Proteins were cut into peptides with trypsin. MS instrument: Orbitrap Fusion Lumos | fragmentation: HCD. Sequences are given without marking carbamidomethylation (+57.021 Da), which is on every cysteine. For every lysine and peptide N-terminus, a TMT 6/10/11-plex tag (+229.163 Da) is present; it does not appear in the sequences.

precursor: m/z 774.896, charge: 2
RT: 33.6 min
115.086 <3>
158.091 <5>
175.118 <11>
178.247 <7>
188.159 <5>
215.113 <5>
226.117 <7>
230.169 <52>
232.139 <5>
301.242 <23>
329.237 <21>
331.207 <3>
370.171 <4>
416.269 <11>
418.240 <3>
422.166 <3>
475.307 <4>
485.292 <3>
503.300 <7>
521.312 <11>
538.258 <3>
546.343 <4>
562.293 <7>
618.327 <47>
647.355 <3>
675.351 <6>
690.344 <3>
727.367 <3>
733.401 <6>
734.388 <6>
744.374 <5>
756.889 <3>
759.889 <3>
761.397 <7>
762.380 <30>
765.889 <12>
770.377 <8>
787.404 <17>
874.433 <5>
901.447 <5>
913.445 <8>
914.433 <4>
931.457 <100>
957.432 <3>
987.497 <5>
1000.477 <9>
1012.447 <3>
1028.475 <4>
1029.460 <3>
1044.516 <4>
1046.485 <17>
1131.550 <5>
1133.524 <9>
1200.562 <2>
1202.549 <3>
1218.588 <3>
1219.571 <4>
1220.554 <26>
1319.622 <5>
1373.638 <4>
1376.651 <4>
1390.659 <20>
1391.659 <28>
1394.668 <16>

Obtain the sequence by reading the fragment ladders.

The precursor's neutral mass is 1547.777 Da, given m/z 774.896 and charge 2+.

Start at 19.018 (water plus a proton) and follow the y series from the C-terminus:
y1 175.118: +156.100 = R
y2 232.139: +57.021 = G
y3 331.207: +99.068 = V
y4 418.240: +87.033 = S
y6 562.293: +144.053 = possibly G + S
y7 690.344: +128.051 = Q
y8 787.404: +97.060 = P
y9 874.433: +87.029 = S
y10 931.457: +57.024 = G
y11 1046.485: +115.028 = a gap consistent with D
y12 1133.524: +87.039 = S
y13 1220.554: +87.030 = S
Between the last y ion and the whole peptide (MH+): 328.23 = V with the terminal +229.16

We read the b series from the N-terminus, starting from a proton (1.007):
b1 329.237: +328.230 = V with the terminal +229.16
b2 416.269: +87.032 = S
b3 503.300: +87.031 = S
b4 618.327: +115.027 = a gap consistent with D
b5 675.351: +57.024 = G
b6 762.380: +87.029 = S
b8 987.497: +225.117 = possibly P + Q
b9 1044.516: +57.019 = G
b10 1131.550: +87.034 = S
b11 1218.588: +87.038 = S
Last b ion to MH+ minus water: 312.19 = a gap consistent with R + R

Partial sequence: VSS{115.027}GSPQGSSVGR.

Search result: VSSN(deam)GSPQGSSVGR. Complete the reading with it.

- N(deam): calculated 115.027, observed 115.027
Calculated mass 1547.774 Da; observed 1547.777 Da.

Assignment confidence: almost certain, 99%
Assigned peaks: y1-NH3 (158.091), y1 (175.118), y2-NH3 (215.113), internal-PQ (226.117), intact tag (230.169), y2 (232.139), a1 (301.242), b1 (329.237), y3 (331.207), internal-GSPQ (370.171), b2 (416.269), y4 (418.240), a3 (475.307), b3-H2O (485.292), b3 (503.300), y6 (562.293), b4 (618.327), a5 (647.355), b5 (675.351), y7 (690.344), a6 (734.388), b6-H2O (744.374), b6 (762.380), precursor-H2O^2 (765.889), y8-NH3 (770.377), y8 (787.404), y9 (874.433), y10-H2O (913.445), y10-NH3 (914.433), y10 (931.457), b8 (987.497), y11-H2O (1028.475), y11-NH3 (1029.460), b9 (1044.516), y11 (1046.485), b10 (1131.550), y12 (1133.524), b11-H2O (1200.562), y13-H2O (1202.549), b11 (1218.588), y13 (1220.554)